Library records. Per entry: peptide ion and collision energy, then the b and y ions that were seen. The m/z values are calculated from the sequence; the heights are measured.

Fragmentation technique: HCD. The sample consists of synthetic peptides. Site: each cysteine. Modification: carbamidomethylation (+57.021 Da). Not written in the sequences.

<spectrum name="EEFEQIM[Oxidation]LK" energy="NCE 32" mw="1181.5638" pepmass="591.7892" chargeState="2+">
<mz_values>147.113 259.092 260.197 324.691 406.161 407.232 462.747 520.316 535.203 648.375 663.262 776.346 777.417 924.486 1053.529</mz_values>
<intensity_values>250 649 320 20 70 999 110 859 20 879 20 10 699 519 30</intensity_values>
<ion>"y1" "b2" "y2" "y5^2" "b3" "y3" "y7^2" "y4" "b4" "y5" "b5" "b6" "y6" "y7" "y8"</ion>
</spectrum>

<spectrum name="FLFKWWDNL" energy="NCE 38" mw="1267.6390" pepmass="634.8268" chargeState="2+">
<mz_values>132.102 246.145 261.160 408.228 536.323 722.402 733.330 861.425 1008.494 1023.509</mz_values>
<intensity_values>290 220 999 200 110 400 80 240 240 110</intensity_values>
<ion>"y1" "y2" "b2" "b3" "b4" "b5" "y5" "y6" "y7" "b7"</ion>
</spectrum>

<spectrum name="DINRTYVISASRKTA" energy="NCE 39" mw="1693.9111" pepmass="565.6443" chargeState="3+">
<mz_values>191.103 229.118 281.669 300.659 317.188 319.198 360.704 417.246 475.299 499.262 562.331 600.310 633.368 720.400 733.907 752.915 763.373 833.484 862.442 932.552 975.526</mz_values>
<intensity_values>40 60 20 20 30 40 80 30 20 90 170 260 270 999 100 30 539 360 410 50 40</intensity_values>
<ion>"y2" "b2" "y5^2" "b5^2" "y6^2" "y3" "y7^2" "y8^2" "y4" "b4" "y5" "b5" "y6" "y7" "y13^2" "b13^2" "b6" "y8" "b7" "y9" "b8"</ion>
</spectrum>

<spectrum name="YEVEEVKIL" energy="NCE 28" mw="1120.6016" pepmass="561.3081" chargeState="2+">
<mz_values>132.102 245.186 293.113 373.281 392.182 415.255 439.219 472.349 495.761 521.224 601.392 650.267 730.435 749.335 829.503 877.430 958.546 990.514</mz_values>
<intensity_values>80 90 999 190 120 60 20 100 30 50 130 90 290 120 519 40 100 80</intensity_values>
<ion>"y1" "y2" "b2" "y3" "b3" "y7^2" "b7^2" "y4" "b8^2" "b4" "y5" "b5" "y6" "b6" "y7" "b7" "y8" "b8"</ion>
</spectrum>

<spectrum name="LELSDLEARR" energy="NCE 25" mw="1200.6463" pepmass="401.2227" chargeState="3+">
<mz_values>175.119 201.632 243.134 322.696 380.209 402.257 423.725 480.267 514.275 544.788</mz_values>
<intensity_values>30 20 160 110 20 10 180 999 10 480</intensity_values>
<ion>"y1" "y3^2" "b2" "y5^2" "y6^2" "y3" "y7^2" "y8^2" "b9^2" "y9^2"</ion>
</spectrum>

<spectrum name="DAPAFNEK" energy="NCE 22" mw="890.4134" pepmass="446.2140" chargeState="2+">
<mz_values>187.071 353.182 537.267 608.304 705.357</mz_values>
<intensity_values>60 999 30 40 150</intensity_values>
<ion>"b2" "y6^2" "y4" "y5" "y6"</ion>
</spectrum>

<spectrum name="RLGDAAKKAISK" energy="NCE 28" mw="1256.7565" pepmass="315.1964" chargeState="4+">
<mz_values>147.113 164.111 174.118 234.145 249.169 270.192 272.848 273.684 311.191 327.214 337.732 347.229 373.250 408.769 418.266 420.756 442.241 456.275 466.282 494.793 513.278 546.361 584.315 674.456 712.410 745.493</mz_values>
<intensity_values>190 20 20 460 30 310 140 20 50 529 120 120 290 160 200 20 999 110 50 30 150 310 60 100 70 40</intensity_values>
<ion>"y1" "b3^2" "y3^2" "y2" "y7^3" "b2" "y8^3" "y5^2" "y9^3" "b3" "y6^2" "y3" "y7^2" "y8^2" "y4" "b8^2" "b4" "b9^2" "y9^2" "y10^2" "b5" "y5" "b6" "y6" "b7" "y7"</ion>
</spectrum>

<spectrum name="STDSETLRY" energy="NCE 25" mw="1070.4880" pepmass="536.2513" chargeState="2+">
<mz_values>182.081 189.087 304.114 338.182 391.146 442.211 445.714 451.266 492.735 520.189 552.314 621.236 681.357 768.389 883.416 890.421 984.463</mz_values>
<intensity_values>50 380 90 80 40 10 50 80 40 30 270 10 190 440 999 50 30</intensity_values>
<ion>"y1" "b2" "b3" "y2" "b4" "y7^2" "b8^2" "y3" "y8^2" "b5" "y4" "b6" "y5" "y6" "y7" "b8" "y8"</ion>
</spectrum>

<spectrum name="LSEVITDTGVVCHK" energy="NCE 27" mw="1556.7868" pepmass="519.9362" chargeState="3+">
<mz_values>147.113 201.123 272.139 284.172 321.673 330.166 350.184 400.708 429.234 444.202 458.221 508.745 542.318 543.271 565.287 614.821 642.339 679.343 699.361 722.859 758.393 800.408 915.435 1016.483 1129.567 1228.635</mz_values>
<intensity_values>70 709 10 80 20 190 50 170 200 180 90 509 30 270 869 500 80 709 270 999 10 210 230 450 120 20</intensity_values>
<ion>"y1" "b2" "y4^2" "y2" "y5^2" "b3" "y6^2" "y7^2" "b4" "y3" "y8^2" "y9^2" "b5" "y4" "y10^2" "y11^2" "y5" "y12^2" "y6" "y13^2" "b7" "y7" "y8" "y9" "y10" "y11"</ion>
</spectrum>

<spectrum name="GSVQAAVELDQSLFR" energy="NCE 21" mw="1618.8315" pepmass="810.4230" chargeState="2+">
<mz_values>175.119 244.129 322.187 372.188 435.271 443.225 514.262 522.303 613.330 650.362 688.862 738.396 742.373 765.389 855.457 878.473 970.484 1007.516 1098.543 1106.584 1177.621 1185.575 1248.658 1298.659 1376.717 1445.727</mz_values>
<intensity_values>116 63 179 147 74 252 358 189 442 137 273 74 168 400 168 421 53 999 74 694 662 42 410 32 63 42</intensity_values>
<ion>"y1" "b3" "y2" "b4" "y3" "b5" "b6" "y4" "b7" "y5" "y12^2" "y13^2" "b8" "y6" "b9" "y7" "b10" "y8" "b11" "y9" "y10" "b12" "y11" "b13" "y12" "b14"</ion>
</spectrum>